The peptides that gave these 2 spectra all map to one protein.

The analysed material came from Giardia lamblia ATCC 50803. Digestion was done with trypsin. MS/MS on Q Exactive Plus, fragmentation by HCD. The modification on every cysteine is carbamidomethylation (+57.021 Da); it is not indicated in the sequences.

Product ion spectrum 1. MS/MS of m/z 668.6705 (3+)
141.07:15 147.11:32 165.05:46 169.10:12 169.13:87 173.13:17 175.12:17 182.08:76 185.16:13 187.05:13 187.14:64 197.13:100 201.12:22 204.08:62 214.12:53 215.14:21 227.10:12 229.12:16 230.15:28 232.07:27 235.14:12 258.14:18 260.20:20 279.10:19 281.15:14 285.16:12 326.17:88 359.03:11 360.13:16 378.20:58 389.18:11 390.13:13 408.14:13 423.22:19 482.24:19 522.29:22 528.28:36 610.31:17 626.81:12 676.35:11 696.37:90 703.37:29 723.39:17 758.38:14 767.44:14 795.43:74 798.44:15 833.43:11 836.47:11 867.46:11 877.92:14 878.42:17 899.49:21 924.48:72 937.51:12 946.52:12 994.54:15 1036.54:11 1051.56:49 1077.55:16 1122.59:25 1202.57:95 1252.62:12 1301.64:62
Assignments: 182.08 is y1 | 281.15 is y2 | 378.20 is y3 | 703.37 is y6 | 528.28 is b4 | 696.37 is b6 | 795.43 is b7 | 924.48 is b8 | 1202.57 is b10 | 1301.64 is b11 | 767.44 is a7 | 326.17 is int PVE | 390.13 is int EYD-H2O | 408.14 is int EYD | 423.22 is int PVEP | 522.29 is int PVEPV
Hits:
1) RLEEPAVEYDVPVEPVY 0.99

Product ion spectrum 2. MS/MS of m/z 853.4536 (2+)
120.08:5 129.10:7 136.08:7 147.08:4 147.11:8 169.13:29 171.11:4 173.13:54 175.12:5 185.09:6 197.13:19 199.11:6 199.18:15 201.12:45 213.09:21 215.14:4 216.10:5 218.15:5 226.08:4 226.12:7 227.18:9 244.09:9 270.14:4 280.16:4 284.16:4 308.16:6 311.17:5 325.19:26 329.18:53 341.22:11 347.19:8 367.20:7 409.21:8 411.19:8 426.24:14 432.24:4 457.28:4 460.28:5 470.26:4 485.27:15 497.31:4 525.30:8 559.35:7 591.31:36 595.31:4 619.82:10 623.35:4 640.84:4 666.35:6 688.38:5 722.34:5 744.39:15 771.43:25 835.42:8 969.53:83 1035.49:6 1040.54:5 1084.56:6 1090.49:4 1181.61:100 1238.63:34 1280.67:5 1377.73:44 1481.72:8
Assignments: 147.11 is y1 | 347.19 is y3 | 460.28 is y4 | 559.35 is y5 | 771.43 is y7 | 969.53 is y9 | 485.27 is y9++ | 1084.56 is y10 | 1181.61 is y11 | 591.31 is y11++ | 1280.67 is y12 | 640.84 is y12++ | 1377.73 is y13 | 201.12 is b2 | 329.18 is b3 | 426.24 is b4 | 525.30 is b5 | 129.10 is y1-H2O | 744.39 is y14-H2O++ | 311.17 is b3-H2O | 409.21 is b4-NH3 | 173.13 is a2 | 497.31 is a5 | 169.13 is int PV-CO | 171.11 is int PT-CO | 185.09 is int PD-CO | 197.13 is int PV | 199.11 is int PT | 213.09 is int PD | 226.12 is int QP | 325.19 is int QPV | 411.19 is int PDPT
Hits:
1) SIQPVPDPTPDVIAEK 0.98

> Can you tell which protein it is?
Kinase, NEK (GL50803_0011390, A8BH18, Giardia intestinalis).

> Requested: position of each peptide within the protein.
SIQPVPDPTPDVIAEK (444-459), RLEEPAVEYDVPVEPVY (509-525).

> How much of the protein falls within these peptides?
Covered residues: 33/777 (4%).